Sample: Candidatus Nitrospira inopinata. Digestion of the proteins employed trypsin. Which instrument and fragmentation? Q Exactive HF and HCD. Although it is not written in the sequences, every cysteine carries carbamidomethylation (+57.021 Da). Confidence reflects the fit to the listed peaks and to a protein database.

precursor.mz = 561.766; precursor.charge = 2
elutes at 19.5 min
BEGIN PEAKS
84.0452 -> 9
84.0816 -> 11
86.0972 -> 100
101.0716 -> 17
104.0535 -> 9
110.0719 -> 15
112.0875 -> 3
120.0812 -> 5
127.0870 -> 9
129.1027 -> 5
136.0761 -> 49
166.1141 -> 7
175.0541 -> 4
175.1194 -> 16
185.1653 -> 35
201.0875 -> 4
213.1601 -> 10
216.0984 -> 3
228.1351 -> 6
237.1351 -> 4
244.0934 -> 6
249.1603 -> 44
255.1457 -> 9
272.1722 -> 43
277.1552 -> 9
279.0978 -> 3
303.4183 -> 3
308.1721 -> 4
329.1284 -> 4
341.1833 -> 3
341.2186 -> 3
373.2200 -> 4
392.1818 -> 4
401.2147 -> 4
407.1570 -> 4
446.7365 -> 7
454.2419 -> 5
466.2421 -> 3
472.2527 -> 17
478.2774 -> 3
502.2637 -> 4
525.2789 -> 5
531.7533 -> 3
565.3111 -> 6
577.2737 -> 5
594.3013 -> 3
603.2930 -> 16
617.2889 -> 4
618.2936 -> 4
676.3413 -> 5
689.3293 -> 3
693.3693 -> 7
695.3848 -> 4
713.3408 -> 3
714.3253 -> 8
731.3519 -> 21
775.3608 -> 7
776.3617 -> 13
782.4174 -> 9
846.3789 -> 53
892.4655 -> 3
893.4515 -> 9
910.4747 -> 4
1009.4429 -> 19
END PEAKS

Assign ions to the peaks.
imm(E-H2O) at 84.0452 | imm(L/I) at 86.0972 | imm(Q) at 101.0716 | imm(M) at 104.0535 | imm(R-NH3) at 112.0875 | imm(Y) at 136.0761 | y1 at 175.1194 | internal AE at 201.0875 | internal DQ-CO at 216.0984 | internal DQ at 244.0934 | a2 at 249.1603 | y2-NH3 at 255.1457 | y2 at 272.1722 | b2 at 277.1552 | internal YD at 279.0978 | b3 at 392.1818 | y3 at 401.2147 | internal YDQ at 407.1570 | y4-H2O at 454.2419 | y4 at 472.2527 | y5 at 603.2930 | y6-H2O at 713.3408 | y6-NH3 at 714.3253 | y6 at 731.3519 | y7 at 846.3789 | y8 at 1009.4429

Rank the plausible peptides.
* IYDQMAEPR, secure

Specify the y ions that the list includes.
y1, y2, y3, y4, y5, y6, y7 and y8.

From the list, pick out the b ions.
b2 and b3.

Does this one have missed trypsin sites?
None were missed.